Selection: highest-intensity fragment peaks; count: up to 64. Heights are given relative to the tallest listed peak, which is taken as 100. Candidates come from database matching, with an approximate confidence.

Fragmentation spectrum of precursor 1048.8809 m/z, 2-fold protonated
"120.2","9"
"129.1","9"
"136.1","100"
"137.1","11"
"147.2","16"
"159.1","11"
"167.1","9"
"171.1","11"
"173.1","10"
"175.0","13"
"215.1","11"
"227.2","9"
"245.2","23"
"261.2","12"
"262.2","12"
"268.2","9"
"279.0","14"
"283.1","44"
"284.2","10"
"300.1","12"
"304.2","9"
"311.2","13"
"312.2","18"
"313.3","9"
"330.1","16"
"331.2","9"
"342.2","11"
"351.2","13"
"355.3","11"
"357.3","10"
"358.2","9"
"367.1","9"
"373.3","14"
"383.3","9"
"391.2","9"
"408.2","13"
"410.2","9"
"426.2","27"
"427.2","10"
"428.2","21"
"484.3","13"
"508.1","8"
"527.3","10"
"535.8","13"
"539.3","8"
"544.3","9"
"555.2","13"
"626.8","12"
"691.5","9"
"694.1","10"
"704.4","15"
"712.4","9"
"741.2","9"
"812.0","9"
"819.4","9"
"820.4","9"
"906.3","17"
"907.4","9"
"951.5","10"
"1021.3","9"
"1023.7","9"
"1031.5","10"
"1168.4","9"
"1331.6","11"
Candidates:
* FYDEIYFDSDS(ph)EDEDK	0.90
* FYDEIYFDS(ph)DSEDEDK	0.05
Mods: phosphorylation on S11
Bond coverage: 6 of 15
Source protein: E2F-associated phosphoprotein (Eapp, Q5BU09)
Position in protein: 101-116
Neutral mass: 2095.747 Da
Stretches of unproven order: F1-Y2, I5-D13
Peak annotations (top candidate): 129.1 = y1-18 | 136.1 = imm Y | 147.2 = y1 | 245.2 = y2-17 | 262.2 = y2 | 283.1 = a2 | 311.2 = b2 | 391.2 = y3 | 408.2 = b3-18 | 426.2 = b3 | 427.2 = b3 M+1 | 527.3 = a4 | 555.2 = b4 | 906.3 = y8-98 | 907.4 = y8-98 M+1 | 1021.3 = y9-98 | 1168.4 = y10-98 | 1331.6 = y11-98

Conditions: The sample was sourced from Mus musculus. The mass spectrometer was Orbitrap Fusion Lumos. Low-resolution MS/MS; allow 0.5 m/z on fragment masses.